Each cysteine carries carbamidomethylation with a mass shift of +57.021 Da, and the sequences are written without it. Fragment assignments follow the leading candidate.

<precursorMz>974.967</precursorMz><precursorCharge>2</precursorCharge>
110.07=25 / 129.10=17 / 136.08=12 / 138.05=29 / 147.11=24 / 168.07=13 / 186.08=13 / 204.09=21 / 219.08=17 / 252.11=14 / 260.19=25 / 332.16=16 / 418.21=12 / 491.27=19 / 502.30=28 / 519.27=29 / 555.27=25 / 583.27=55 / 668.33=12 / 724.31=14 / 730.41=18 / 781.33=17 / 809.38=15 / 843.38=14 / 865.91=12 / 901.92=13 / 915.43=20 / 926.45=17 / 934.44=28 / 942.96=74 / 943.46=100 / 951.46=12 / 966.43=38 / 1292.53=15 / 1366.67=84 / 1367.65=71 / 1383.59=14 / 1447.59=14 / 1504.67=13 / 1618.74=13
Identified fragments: y1 +K (147.11); y2 +I (260.19); y4 +NQ (502.30); y6 +LD (730.41); y11 (1366.67); y13²⁺ +NH (809.38); y14²⁺ +L (865.91); b2 +M[Oxidation]A (219.08); b3 +L (332.16); b5 +NH (583.27); b7 +PY (843.38); b12²⁺ (724.31); b13²⁺ +N (781.33); b15²⁺ +QI (901.92); y1-H2O (129.10); b5-CH4SO (519.27); b8-CH4SO (926.45); a5 (555.27); p-CH4SO²⁺ (942.96); Imm-H (110.07); Imm-Y (136.08); p-CH4SO²⁺ isotope (943.46)
Match: M[Oxidation]ALNHPYFNDLDNQIK (near certain)
PTMs: oxidation on M1
Chemical formula: C86H129N23O27S
Monoisotopic mass: 1947.9149 Da
Explained intensity: 64%
Cleavages seen: 9 of 15
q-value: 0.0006
Protein match: Cyclin-dependent kinase 1 (CDK1, P06493)
Protein's organism: Homo sapiens
Measured neutral mass: 1947.919 Da
Order taken from the database: M1-A2, N4-H5, P6-Y7, F8-D10, L11-D12

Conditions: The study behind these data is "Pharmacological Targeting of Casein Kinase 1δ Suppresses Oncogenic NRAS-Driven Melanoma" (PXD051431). Sample organism: Homo sapiens. Recorded for this sample: material: cells; treatment: bait: FLAG-S-USP46; extract: tandem affinity purification (anti-FLAG then S-protein). Cleavage enzyme: trypsin. Data were collected with HCD fragmentation on Q Exactive.